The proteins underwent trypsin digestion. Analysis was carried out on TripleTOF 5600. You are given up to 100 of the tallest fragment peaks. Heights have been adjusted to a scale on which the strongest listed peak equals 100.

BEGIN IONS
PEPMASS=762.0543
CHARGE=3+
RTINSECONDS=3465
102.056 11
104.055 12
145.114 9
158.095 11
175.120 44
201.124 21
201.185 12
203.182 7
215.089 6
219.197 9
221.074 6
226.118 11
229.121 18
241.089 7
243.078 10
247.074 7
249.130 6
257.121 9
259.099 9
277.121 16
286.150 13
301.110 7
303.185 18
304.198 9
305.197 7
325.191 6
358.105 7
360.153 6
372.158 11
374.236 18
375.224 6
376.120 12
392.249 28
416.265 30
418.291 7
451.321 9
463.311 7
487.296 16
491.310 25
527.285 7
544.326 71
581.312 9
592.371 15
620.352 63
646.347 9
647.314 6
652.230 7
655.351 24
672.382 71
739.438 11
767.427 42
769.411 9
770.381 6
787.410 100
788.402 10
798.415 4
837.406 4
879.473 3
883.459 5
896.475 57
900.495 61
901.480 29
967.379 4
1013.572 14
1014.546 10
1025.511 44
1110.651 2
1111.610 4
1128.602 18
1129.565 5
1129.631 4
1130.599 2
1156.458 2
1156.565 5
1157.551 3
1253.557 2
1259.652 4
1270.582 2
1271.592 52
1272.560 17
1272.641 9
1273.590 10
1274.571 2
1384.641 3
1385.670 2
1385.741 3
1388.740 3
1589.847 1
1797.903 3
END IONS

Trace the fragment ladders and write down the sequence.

Precursor record: m/z 762.0543 | charge 3+ | neutral mass 2283.141 Da.

Stepping through the y ions from the C-terminus, beginning from water plus a proton (19.018):
y1 175.120: +156.102 = R
y3 416.265: +241.145 = possibly L/I + Q
y4 487.296: +71.031 = A
y5 544.326: +57.030 = G
y6 672.382: +128.056 = Q
y7 787.410: +115.028 = D
y8 900.495: +113.085 = L/I
y9 1013.572: +113.077 = L/I
y10 1128.602: +115.030 = D
y11 1259.652: +131.050 = M
The last y ion falls 1024.50 short of MH+, which corresponds to an open gap

b ions, from the N-terminus, starting at a proton (1.007):
b1 392.249: +391.242 = S with the terminal +304.21
b2 491.310: +99.061 = V
b3 620.352: +129.042 = E
b4 767.427: +147.075 = F
b5 896.475: +129.048 = E
b6 1025.511: +129.036 = E
b7 1156.565: +131.054 = M
b8 1271.592: +115.027 = D

Reading, N- to C-terminus: [+304.2054]-SVEFEEMDLLDQGA(241.145 Da)R (unresolved stretches are given as masses). Mass does not tell L from I, so L stands for either.

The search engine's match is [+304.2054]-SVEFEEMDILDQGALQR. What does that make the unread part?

Gap 241.145 -> LQ (241.143)
Whole peptide: calculated 2283.136 Da, measured 2283.141.

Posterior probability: 0.99
Peaks accounted for: 102.056 -> Imm-E, 104.055 -> Imm-M, 158.095 -> y1-NH3, 175.120 -> y1, 201.124 -> internal VE-CO, 229.121 -> internal VE, 247.074 -> internal MD, 277.121 -> internal EF, 286.150 -> y2-NH3, 376.120 -> internal EMD, 392.249 -> b1, 416.265 -> y3, 463.311 -> a2, 487.296 -> y4, 491.310 -> b2, 527.285 -> y5-NH3, 544.326 -> y5, 592.371 -> a3, 620.352 -> b3, 655.351 -> y6-NH3, 672.382 -> y6, 767.427 -> b4, 770.381 -> y7-NH3, 787.410 -> y7, 883.459 -> y8-NH3, 896.475 -> b5, 900.495 -> y8, 1013.572 -> y9, 1025.511 -> b6, 1128.602 -> y10, 1156.565 -> b7, 1253.557 -> b8-H2O, 1259.652 -> y11, 1271.592 -> b8, 1384.641 -> b9